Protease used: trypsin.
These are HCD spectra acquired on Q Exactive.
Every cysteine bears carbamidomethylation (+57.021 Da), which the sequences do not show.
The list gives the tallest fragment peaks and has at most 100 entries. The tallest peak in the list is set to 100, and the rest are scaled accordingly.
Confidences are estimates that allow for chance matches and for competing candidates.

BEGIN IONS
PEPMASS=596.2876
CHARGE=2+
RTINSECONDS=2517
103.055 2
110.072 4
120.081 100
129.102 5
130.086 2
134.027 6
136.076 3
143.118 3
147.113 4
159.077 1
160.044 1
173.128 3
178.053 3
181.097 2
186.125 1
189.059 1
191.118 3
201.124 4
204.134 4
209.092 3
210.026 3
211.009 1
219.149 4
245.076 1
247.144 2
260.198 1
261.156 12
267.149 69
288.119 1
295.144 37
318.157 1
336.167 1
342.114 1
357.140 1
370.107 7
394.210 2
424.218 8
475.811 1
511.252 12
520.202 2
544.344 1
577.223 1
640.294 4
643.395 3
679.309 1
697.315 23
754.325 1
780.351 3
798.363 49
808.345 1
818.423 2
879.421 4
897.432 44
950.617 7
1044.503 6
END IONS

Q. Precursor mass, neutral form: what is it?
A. In daltons, 1190.561, from (m/z − 1.00728) × 2.

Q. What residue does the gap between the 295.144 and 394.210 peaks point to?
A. Gap of 99.066 observed, consistent with residue mass 99.068 for valine (V).

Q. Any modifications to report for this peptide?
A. No, none.

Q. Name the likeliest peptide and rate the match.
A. {"FFVTGESYGGK": "99%"}

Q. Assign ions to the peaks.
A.
147.113,y(1)
204.134,y(2)
261.156,y(3)
424.218,y(4)
511.252,y(5)
640.294,y(6)
697.315,y(7)
798.363,y(8)
897.432,y(9)
1044.503,y(10)
295.144,b(2)
394.210,b(3)
129.102,y(1)-H2O
130.086,y(1)-NH3
186.125,y(2)-H2O
679.309,y(7)-H2O
780.351,y(8)-H2O
879.421,y(9)-H2O
267.149,a(2)
159.077,int(TG)
173.128,int(VT-CO)
201.124,int(VT)
219.149,int(FV-CO)
247.144,int(FV)
288.119,int(TGE)
120.081,imm F
136.076,imm Y

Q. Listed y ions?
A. y1, y2, y3, y4, y5, y6, y7, y8, y9 and y10.

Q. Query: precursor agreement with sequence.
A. The theoretical m/z is 596.2877, which gives an error of -0.1 ppm.